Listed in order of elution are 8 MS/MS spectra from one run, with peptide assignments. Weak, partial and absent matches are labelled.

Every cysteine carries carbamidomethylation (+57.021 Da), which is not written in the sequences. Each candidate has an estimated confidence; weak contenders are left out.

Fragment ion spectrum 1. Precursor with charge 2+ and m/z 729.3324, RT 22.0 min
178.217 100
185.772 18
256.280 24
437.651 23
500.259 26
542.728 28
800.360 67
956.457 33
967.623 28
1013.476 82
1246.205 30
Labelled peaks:
m/z 500.26: y4
m/z 800.36: y7 +S[Formyl]AN
m/z 956.46: y9 +GV
m/z 1013.48: y10 +G
First choice: IDSEGGVS[Formyl]ANHTSR
Est. probability: 0.35
Competing matches: another sequence or form (prob. 0.65)
Neutral mass: 1456.650 Da

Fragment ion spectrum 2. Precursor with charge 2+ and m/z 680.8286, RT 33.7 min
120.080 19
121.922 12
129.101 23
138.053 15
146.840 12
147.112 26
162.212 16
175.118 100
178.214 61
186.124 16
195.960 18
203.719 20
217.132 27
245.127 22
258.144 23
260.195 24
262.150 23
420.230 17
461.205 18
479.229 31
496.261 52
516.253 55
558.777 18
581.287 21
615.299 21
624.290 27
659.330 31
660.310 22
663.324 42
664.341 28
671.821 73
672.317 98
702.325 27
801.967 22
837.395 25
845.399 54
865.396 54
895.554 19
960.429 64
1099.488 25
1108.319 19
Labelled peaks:
m/z 175.12: y1 +R
m/z 262.15: y2 +S
m/z 496.26: y4 +PH
m/z 659.33: y5 +Y
m/z 845.40: y6 +W
m/z 960.43: y7 +D
m/z 245.13: b2 +PF
m/z 516.25: b4 +RD
m/z 702.33: b5 +W
m/z 865.40: b6 +Y
m/z 479.23: y4-17
m/z 217.13: a2
m/z 837.40: a6
m/z 671.82: parent-18^2
m/z 672.32: parent-17^2
m/z 120.08: F immonium
First choice: PFRDWYPHSR
Est. probability: 0.99
Mass error: -3.4 ppm
Matched intensity: 57%
Backbone bonds with an ion: 7 of 9
Protein: Heat shock protein beta-1 (HSPB1, P04792)
Protein's organism: Homo sapiens
Neutral mass: 1359.643 Da

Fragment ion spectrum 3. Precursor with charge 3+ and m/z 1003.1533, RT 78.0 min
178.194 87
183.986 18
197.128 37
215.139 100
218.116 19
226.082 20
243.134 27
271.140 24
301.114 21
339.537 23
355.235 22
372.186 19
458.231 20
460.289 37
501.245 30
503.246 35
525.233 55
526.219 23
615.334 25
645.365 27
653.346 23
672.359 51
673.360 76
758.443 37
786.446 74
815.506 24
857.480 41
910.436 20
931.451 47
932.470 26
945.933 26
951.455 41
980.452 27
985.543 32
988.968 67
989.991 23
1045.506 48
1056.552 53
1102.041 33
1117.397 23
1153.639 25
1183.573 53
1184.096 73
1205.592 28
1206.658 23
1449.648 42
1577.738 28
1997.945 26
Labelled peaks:
m/z 460.29: y4
m/z 815.51: y7 +LLE
m/z 1205.59: y10 +DCD
m/z 1449.65: y12 +DE
m/z 1577.74: y13 +K
m/z 931.45: y16^2 +GQV
m/z 988.97: y17^2 +N[Deamidated]
m/z 1045.51: y18^2 +I
m/z 1102.04: y19^2 +L
m/z 1183.57: y20^2 +Y
m/z 243.13: b2 +EI
m/z 980.45: y17-17^2
m/z 525.23: b5-18
m/z 526.22: b5-17
m/z 215.14: a2
m/z 271.14: int(NGV)
m/z 301.11: int(ENG)
First choice: EIENGVYLIN[Deamidated]GQVKDEDCDLLEGQKK
Est. probability: 0.90
Mass error: -3.7 ppm
Matched intensity: 39%
Backbone bonds with an ion: 11 of 25
Protein: Protein odr-4 homolog (ODR4, Q5SWX8)
Protein's organism: Homo sapiens
Neutral mass: 3006.438 Da

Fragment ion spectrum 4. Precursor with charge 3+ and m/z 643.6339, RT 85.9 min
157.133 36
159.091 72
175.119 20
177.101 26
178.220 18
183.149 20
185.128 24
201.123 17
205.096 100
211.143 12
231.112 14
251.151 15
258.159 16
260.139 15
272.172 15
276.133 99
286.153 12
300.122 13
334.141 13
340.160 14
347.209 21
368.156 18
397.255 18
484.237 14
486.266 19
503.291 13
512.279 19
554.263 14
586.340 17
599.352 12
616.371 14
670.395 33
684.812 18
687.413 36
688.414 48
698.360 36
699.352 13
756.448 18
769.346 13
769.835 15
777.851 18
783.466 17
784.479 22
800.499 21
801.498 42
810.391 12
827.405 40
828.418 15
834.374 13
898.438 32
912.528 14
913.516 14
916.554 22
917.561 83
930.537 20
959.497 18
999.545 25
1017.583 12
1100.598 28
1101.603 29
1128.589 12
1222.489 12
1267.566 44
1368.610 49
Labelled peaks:
m/z 397.26: y3 +HLK
m/z 512.28: y4 +D
m/z 698.36: y5 +W
m/z 827.41: y6 +E
m/z 898.44: y7 +A
m/z 1267.57: y11
m/z 1368.61: y12 +T
m/z 684.81: y12^2
m/z 777.85: y13^2 +W
m/z 205.10: b2 +FG
m/z 276.13: b3 +A
m/z 177.10: a2
m/z 159.09: W immonium
First choice: FGAVWTGD[Dehydrated]NTAEWDHLK
Est. probability: 0.55
Competing matches: FGAVWTGDNT[Dehydrated]AEWDHLK (prob. 0.35)
Positional isomers that this scan does not fully resolve.
Protein: Neutral alpha-glucosidase AB (GANAB, Q14697)
Protein's organism: Homo sapiens
Neutral mass: 1927.880 Da

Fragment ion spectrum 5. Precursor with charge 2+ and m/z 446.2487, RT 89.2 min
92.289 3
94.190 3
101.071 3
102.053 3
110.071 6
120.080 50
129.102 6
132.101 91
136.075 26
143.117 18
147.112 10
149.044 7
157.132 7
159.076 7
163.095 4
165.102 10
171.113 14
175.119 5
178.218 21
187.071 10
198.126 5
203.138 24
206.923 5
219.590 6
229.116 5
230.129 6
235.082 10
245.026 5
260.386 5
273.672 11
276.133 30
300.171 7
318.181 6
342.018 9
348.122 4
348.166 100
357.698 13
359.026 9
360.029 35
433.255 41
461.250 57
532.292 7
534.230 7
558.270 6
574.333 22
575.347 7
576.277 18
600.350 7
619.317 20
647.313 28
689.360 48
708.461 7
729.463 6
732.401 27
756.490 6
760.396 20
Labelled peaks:
m/z 132.10: y1 +L
m/z 203.14: y2 +A
m/z 348.17: b3 +ID[Dehydrated]H
m/z 461.25: b4 +I
m/z 574.33: b5 +L
m/z 689.36: b6 +D
m/z 760.40: b7 +A
m/z 433.26: a4
m/z 732.40: a7
m/z 110.07: H immonium
First choice: ID[Dehydrated]HILDAL
Est. probability: 0.80
Competing matches: another sequence or form (prob. 0.20)
Neutral mass: 890.483 Da

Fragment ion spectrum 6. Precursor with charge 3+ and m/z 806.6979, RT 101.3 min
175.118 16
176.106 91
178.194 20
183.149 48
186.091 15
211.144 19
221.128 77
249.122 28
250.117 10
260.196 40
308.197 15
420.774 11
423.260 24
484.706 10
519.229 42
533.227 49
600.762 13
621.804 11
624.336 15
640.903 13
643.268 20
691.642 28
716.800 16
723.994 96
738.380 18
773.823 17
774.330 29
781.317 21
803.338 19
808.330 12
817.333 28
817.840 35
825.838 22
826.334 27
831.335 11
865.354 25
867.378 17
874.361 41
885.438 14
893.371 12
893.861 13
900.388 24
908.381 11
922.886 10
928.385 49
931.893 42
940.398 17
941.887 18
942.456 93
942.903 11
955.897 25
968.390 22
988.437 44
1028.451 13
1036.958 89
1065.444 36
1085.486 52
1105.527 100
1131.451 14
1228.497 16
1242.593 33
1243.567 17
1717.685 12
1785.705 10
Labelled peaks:
m/z 260.20: y2 +LK
m/z 423.26: y3 +Y
m/z 624.34: y5 +SN
m/z 738.38: y6 +N
m/z 885.44: y7 +F
m/z 942.46: y8 +G
m/z 1105.53: y9 +Y
m/z 1242.59: y10 +H
m/z 621.80: y10^2
m/z 867.38: y14^2
m/z 931.89: y15^2 +E
m/z 988.44: y16^2 +L
m/z 1036.96: y17^2 +P
m/z 691.64: y17^3
m/z 1085.49: y18^2 +P
m/z 723.99: y18^3
m/z 249.12: b2 +FT
m/z 922.89: y15-18^2
m/z 1028.45: y17-17^2
m/z 221.13: a2
m/z 308.20: int(PPL)
First choice: FTPPLED[Dehydrated]SCFHYGFNSNYLK
Est. probability: 0.70
Competing matches: FTPPLEDS[Dehydrated]CFHYGFNSNYLK (prob. 0.20); another sequence or form (prob. 0.10)
Positional isomers that this scan does not fully resolve.
Protein: Epoxide hydrolase 1 (EPHX1, P07099)
Protein's organism: Homo sapiens
Neutral mass: 2417.072 Da

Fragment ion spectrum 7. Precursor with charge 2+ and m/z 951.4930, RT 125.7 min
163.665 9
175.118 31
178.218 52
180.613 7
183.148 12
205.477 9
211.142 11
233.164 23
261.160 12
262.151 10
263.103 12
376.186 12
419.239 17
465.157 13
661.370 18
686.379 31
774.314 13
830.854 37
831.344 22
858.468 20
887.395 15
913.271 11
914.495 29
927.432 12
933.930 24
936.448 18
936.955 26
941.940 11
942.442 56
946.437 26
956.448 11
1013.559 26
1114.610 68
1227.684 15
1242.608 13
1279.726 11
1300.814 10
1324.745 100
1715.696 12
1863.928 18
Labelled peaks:
m/z 175.12: y1 +R
m/z 262.15: y2 +S
m/z 686.38: y6
m/z 914.50: y8 +T[Formyl]V
m/z 1013.56: y9 +V
m/z 1114.61: y10 +T
m/z 1227.68: y11 +I
m/z 1324.75: y12 +P
m/z 261.16: b2 +LF
m/z 376.19: b3 +D
m/z 233.16: a2
m/z 183.15: int(PI-28)
m/z 211.14: int(PI)
m/z 263.10: int(FD)
m/z 465.16: int(FDSD)
First choice: LFDSDPITVT[Formyl]VPVEVSR
Est. probability: 0.85
Competing matches: another sequence or form (prob. 0.15)
Mass error: -3.6 ppm
Matched intensity: 46%
Backbone bonds with an ion: 10 of 16
Protein: Clusterin (CLU, P10909)
Protein's organism: Homo sapiens
Neutral mass: 1900.971 Da

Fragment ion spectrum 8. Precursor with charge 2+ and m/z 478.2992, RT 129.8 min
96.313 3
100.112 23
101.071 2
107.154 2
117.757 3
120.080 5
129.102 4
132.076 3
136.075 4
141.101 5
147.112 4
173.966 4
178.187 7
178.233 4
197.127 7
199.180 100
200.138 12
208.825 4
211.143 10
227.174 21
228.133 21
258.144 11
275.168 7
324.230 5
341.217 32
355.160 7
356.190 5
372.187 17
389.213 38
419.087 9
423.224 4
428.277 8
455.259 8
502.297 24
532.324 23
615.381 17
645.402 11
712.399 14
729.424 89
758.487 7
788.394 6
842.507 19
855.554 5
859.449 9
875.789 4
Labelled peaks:
m/z 147.11: y1 +K
m/z 275.17: y2 +Q
m/z 389.21: y3 +N
m/z 502.30: y4 +I
m/z 615.38: y5 +L
m/z 729.42: y6 +N
m/z 842.51: y7 +I
m/z 227.17: b2 +II
m/z 341.22: b3 +N
m/z 129.10: y1-18
m/z 258.14: y2-17
m/z 372.19: y3-17
m/z 712.40: y6-17
m/z 199.18: a2
m/z 200.14: int(IN-28)
m/z 228.13: int(IN)
m/z 356.19: int(INQ)
m/z 455.26: int(NLIN)
m/z 101.07: Q immonium
First choice: IINLINQK
Est. probability: 0.99
Mass error: -2.5 ppm
Matched intensity: 71%
Backbone bonds with an ion: 7 of 7
Protein: Phosphatidylinositol-3-phosphatase SAC1 (SACM1L, Q9NTJ5)
Protein's organism: Homo sapiens
Neutral mass: 954.584 Da

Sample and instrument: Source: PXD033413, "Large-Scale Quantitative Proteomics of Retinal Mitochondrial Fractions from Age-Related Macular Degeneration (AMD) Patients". This sample is of Homo sapiens origin. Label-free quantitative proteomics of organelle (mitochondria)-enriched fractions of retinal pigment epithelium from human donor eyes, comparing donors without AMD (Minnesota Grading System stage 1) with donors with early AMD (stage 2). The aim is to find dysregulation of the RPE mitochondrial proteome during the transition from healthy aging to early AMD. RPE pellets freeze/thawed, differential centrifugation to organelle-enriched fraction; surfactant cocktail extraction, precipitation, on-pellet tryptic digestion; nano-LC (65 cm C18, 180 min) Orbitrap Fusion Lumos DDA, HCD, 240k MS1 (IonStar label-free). Recorded for this sample: material: retinal pigment epithelium, organelle-enriched fraction; clinical group: no AMD (Minnesota Grading System stage 1). Enzymatic digestion was performed using trypsin. Source instrument: Orbitrap Fusion Lumos.